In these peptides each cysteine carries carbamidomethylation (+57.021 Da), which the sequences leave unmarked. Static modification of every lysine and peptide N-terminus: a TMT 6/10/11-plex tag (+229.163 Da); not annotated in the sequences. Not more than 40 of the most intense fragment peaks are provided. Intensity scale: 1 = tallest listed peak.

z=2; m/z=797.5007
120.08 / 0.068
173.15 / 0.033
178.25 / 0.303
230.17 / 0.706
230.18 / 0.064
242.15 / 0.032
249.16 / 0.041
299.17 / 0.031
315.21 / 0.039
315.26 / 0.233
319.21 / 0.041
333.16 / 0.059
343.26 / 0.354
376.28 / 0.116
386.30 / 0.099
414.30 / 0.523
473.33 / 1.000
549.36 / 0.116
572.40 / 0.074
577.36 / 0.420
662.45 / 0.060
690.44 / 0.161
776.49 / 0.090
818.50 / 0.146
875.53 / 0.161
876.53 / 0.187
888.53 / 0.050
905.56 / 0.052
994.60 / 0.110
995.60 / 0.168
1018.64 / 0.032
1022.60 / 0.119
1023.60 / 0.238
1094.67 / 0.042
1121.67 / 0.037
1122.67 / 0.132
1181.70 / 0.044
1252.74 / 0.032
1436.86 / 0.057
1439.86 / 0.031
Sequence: LAYIQGFVPK - 0.99
Modified residues: only the fixed ones | Monoisotopic mass: 1592.9696 Da | Precursor mass error: +10.8 ppm | Share of listed intensity explained: 75% | Protein's organism: Desulfitobacterium hafniense | Observed mass: 1592.987 Da
Annotated peaks: 376.28 = y1, 473.33 = y2, 572.40 = y3, 776.49 = y5, 343.26 = b1, 414.30 = b2, 577.36 = b3, 690.44 = b4, 818.50 = b5, 875.53 = b6, 1022.60 = b7, 1121.67 = b8, 315.26 = a1, 386.30 = a2, 549.36 = a3, 662.45 = a4, 994.60 = a7, 242.15 = internal IQ, 299.17 = internal IQG, 333.16 = internal QGF, 120.08 = F immonium, 230.17 = cleaved tag

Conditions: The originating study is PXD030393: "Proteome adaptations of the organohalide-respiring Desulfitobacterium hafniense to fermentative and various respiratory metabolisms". This one is from Desulfitobacterium hafniense DCB-2. Sample conditions: strain: DCB-2; material: cells; extract: OFF-Gel peptide fraction; fraction: 12. The protease here was trypsin. Instrument: Orbitrap Fusion Lumos (fragmentation by HCD).